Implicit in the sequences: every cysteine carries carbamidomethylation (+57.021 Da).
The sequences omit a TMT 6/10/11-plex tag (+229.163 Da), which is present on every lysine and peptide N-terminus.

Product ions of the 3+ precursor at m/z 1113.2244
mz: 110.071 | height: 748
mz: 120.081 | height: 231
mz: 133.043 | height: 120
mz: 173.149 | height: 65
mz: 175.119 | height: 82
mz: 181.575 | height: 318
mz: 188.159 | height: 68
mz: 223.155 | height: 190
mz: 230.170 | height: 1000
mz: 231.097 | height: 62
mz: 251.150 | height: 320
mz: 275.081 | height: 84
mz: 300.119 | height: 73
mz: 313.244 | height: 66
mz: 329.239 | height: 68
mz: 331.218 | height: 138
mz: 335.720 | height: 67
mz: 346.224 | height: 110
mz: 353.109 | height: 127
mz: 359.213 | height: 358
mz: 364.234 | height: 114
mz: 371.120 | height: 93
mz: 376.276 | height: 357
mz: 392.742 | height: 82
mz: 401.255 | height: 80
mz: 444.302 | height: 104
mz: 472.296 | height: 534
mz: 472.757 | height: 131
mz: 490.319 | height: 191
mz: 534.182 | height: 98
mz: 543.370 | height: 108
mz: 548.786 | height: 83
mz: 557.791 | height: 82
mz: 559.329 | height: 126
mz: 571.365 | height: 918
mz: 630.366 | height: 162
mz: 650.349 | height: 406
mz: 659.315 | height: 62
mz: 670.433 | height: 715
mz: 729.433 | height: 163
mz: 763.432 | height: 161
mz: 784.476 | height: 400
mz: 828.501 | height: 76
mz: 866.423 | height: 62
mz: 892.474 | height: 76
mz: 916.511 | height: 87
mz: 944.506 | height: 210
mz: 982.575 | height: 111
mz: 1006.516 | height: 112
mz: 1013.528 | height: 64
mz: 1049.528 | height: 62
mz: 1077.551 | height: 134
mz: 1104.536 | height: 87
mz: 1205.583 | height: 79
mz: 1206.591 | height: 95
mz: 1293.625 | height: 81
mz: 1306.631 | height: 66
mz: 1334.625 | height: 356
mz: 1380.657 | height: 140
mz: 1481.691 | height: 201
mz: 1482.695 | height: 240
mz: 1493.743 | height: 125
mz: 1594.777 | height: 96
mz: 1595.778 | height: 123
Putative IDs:
#1 ELVVNCCTEFIHLISSEANEICNK | 0.99
Formula: C137[13C]8H235N35[15N]2O46S3
Intensity explained: 80%
Cleavages seen: 23 of 23
Source protein: Protein Dr1 (Dr1, Q91WV0)
Protein's organism: Mus musculus
Neutral mass: 3336.651 Da
Ions assigned:
mz: 110.071 | height: 748 | ann: imm H
mz: 120.081 | height: 231 | ann: imm F
mz: 133.043 | height: 120 | ann: imm C(cam)
mz: 173.149 | height: 65 | ann: ?
mz: 175.119 | height: 82 | ann: ?
mz: 181.575 | height: 318 | ann: ?
mz: 188.159 | height: 68 | ann: ?
mz: 223.155 | height: 190 | ann: int IH-CO
mz: 230.170 | height: 1000 | ann: whole tag
mz: 231.097 | height: 62 | ann: int TE
mz: 251.150 | height: 320 | ann: int IH
mz: 275.081 | height: 84 | ann: int NC
mz: 300.119 | height: 73 | ann: ?
mz: 313.244 | height: 66 | ann: ?
mz: 329.239 | height: 68 | ann: ?
mz: 331.218 | height: 138 | ann: a1
mz: 335.720 | height: 67 | ann: ?
mz: 346.224 | height: 110 | ann: ?
mz: 353.109 | height: 127 | ann: ?
mz: 359.213 | height: 358 | ann: b1
mz: 364.234 | height: 114 | ann: int IHL
mz: 371.120 | height: 93 | ann: ?
mz: 376.276 | height: 357 | ann: y1
mz: 392.742 | height: 82 | ann: ?
mz: 401.255 | height: 80 | ann: ?
mz: 444.302 | height: 104 | ann: a2
mz: 472.296 | height: 534 | ann: b2
mz: 472.757 | height: 131 | ann: ?
mz: 490.319 | height: 191 | ann: y2
mz: 534.182 | height: 98 | ann: int VNCC
mz: 543.370 | height: 108 | ann: a3
mz: 548.786 | height: 83 | ann: ?
mz: 557.791 | height: 82 | ann: ?
mz: 559.329 | height: 126 | ann: ?
mz: 571.365 | height: 918 | ann: b3
mz: 630.366 | height: 162 | ann: ?
mz: 650.349 | height: 406 | ann: y3
mz: 659.315 | height: 62 | ann: ?
mz: 670.433 | height: 715 | ann: b4
mz: 729.433 | height: 163 | ann: ?
mz: 763.432 | height: 161 | ann: y4
mz: 784.476 | height: 400 | ann: b5
mz: 828.501 | height: 76 | ann: ?
mz: 866.423 | height: 62 | ann: b12^2+
mz: 892.474 | height: 76 | ann: y5
mz: 916.511 | height: 87 | ann: a6
mz: 944.506 | height: 210 | ann: b6
mz: 982.575 | height: 111 | ann: ?
mz: 1006.516 | height: 112 | ann: y6
mz: 1013.528 | height: 64 | ann: ?
mz: 1049.528 | height: 62 | ann: ?
mz: 1077.551 | height: 134 | ann: y7
mz: 1104.536 | height: 87 | ann: b7
mz: 1205.583 | height: 79 | ann: b8
mz: 1206.591 | height: 95 | ann: y8
mz: 1293.625 | height: 81 | ann: y9
mz: 1306.631 | height: 66 | ann: a9
mz: 1334.625 | height: 356 | ann: b9
mz: 1380.657 | height: 140 | ann: y10
mz: 1481.691 | height: 201 | ann: b10
mz: 1482.695 | height: 240 | ann: b10 13C
mz: 1493.743 | height: 125 | ann: y11
mz: 1594.777 | height: 96 | ann: b11
mz: 1595.778 | height: 123 | ann: b11 13C

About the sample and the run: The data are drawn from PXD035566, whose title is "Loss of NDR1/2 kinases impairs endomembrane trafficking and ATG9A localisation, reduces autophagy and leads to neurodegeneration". organism=Mus musculus. Sample conditions: strain: C57BL/6J background; material: hippocampus; time: postnatal day 20; extract: total proteome (phospho-enrichment flow-through), high-pH reversed-phase fraction; tmt mix: 5 control and 5 Ndr1/2 double knockout hippocampi; fraction: high-pH fraction 4. For digestion, trypsin was used. For these measurements the instrument was Orbitrap Eclipse and fragmentation was done by HCD.